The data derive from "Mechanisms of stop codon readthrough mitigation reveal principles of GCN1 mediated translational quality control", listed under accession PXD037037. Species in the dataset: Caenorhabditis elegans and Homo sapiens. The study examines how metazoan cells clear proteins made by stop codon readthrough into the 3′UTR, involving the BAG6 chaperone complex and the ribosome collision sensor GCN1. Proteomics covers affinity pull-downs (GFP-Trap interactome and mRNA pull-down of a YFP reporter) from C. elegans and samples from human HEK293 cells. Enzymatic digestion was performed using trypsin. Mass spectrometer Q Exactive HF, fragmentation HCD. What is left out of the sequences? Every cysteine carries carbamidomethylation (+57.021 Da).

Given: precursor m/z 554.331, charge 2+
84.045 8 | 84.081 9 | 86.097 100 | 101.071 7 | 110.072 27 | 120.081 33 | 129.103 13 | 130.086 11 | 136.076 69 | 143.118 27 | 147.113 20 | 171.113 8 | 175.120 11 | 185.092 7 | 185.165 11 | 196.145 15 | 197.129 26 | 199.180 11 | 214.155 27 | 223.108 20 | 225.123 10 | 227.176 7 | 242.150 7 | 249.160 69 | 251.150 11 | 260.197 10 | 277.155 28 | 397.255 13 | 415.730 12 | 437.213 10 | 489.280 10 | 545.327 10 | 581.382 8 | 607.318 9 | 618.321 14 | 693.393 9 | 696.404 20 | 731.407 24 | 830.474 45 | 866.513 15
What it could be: {"QLGIN[Deamidated]ALHIK": "very strong, 99%"}
Modifications: deamidation on N5; Chemical formula: C50H86N14O14; Monoisotopic mass: 1106.6448 Da; Intensity explained: 43%; Bonds covered: 6 of 9; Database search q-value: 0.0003; Organism: Caenorhabditis elegans; Observed mass: 1106.647 Da
Ion assignments: Q-NH3 immonium (84.045), K-NH3 immonium (84.081), L/I immonium (86.097), a1+ (101.071), H immonium (110.072), y1-H2O+ (129.103), y1-NH3+ (130.086), y1+ (147.113), a2+ (214.155), b2-NH3+ (225.123), b2+ (242.150), y2+ (260.197), y3+ (397.255), b8-H2O++ (415.730), internal N[Deamidated]ALH (437.213), precursor-H2O++ (545.327), y5+ (581.382), b7-H2O+ (693.393), y6+ (696.404), y8+ (866.513)